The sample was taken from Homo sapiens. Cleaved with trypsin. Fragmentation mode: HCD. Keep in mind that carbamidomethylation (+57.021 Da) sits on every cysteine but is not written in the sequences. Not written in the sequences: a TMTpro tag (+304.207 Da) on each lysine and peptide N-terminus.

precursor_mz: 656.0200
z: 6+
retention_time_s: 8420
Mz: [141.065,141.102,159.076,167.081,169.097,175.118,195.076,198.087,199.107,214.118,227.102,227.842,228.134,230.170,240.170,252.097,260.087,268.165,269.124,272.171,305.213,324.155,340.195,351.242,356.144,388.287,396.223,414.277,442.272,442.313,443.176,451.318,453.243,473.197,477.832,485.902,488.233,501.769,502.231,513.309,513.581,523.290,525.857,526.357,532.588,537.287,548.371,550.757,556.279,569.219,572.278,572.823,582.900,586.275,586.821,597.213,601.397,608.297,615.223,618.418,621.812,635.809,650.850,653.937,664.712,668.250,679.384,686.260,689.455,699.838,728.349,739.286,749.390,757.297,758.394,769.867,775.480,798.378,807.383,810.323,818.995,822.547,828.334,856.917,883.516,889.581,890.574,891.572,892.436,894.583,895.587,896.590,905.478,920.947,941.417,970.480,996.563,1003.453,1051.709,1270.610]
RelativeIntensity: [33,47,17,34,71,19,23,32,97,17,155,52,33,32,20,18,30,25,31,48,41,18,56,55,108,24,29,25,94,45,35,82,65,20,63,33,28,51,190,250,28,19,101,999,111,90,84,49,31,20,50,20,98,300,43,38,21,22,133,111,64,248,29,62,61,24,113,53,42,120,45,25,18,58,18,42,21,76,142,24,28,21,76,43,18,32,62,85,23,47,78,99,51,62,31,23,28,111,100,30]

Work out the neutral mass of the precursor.
M = (m/z − 1.00728) × 6 = 3930.076 Da.

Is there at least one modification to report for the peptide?
Yes, record phosphorylation on S4.

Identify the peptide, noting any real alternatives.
{"HAPS[Phospho]PEPAVQGTGVAGVPEESGDAAAIPAKK": "99%"}

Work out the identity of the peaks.
141.07 [internal GT-H2O]; 141.10 [internal AP-CO]; 159.08 [internal GT]; 169.10 [internal AP]; 199.11 [internal PE-CO]; 214.12 [internal AAA]; 227.10 [internal PE]; 228.13 [internal VQ]; 260.09 [internal SGD]; 268.17 [internal PAV]; 305.21 [intact tag]; 324.16 [internal PEP]; 340.20 [b4-H3PO4++]; 351.24 [y4+++]; 356.14 [internal PEE]; 396.22 [internal PAVQ]; 414.28 [a1]; 442.27 [b1]; 442.31 [y2++]; 443.18 [internal PEES]; 451.32 [y1]; 453.24 [b6-H3PO4++]; 477.83 [y3++]; 501.77 [b7-H3PO4++]; 502.23 [b6++]; 513.31 [b2]; 526.36 [y4++]; 537.29 [b8-H3PO4++]; 550.76 [b7++]; 582.90 [y5++]; 586.28 [b8++]; 586.82 [b9-H3PO4++]; 601.40 [internal PAK]; 615.22 [internal PEESGD]; 618.42 [y6++]; 635.81 [b9++]; 650.85 [b10-H3PO4++]; 653.94 [y7++]; 664.71 [y14+++]; 679.38 [b4-H3PO4]; 689.46 [y8++]; 699.84 [b10++]; 728.35 [b11++]; 758.39 [b13-H3PO4++]; 769.87 [b12-H2O++]; 775.48 [y10++]; 798.38 [b13-H2O++]; 807.38 [b13++]; 819.00 [y11++]; 856.92 [b14++]; 883.52 [y12++]; 892.44 [b15++]; 905.48 [b6-H3PO4]; 920.95 [b16++]; 970.48 [b17++]; 996.56 [y14++]; 1003.45 [b6]; 1051.71 [y4]; 1270.61 [b9]

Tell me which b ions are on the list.
b1, b2, b6, b7, b8, b9, b10, b11, b13, b14, b15, b16 and b17.

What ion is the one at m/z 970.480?
The annotation at m/z 970.480 is b17++, which stands for the first 17 residues (HAPSPEPAVQGTGVAGV), charge 2+.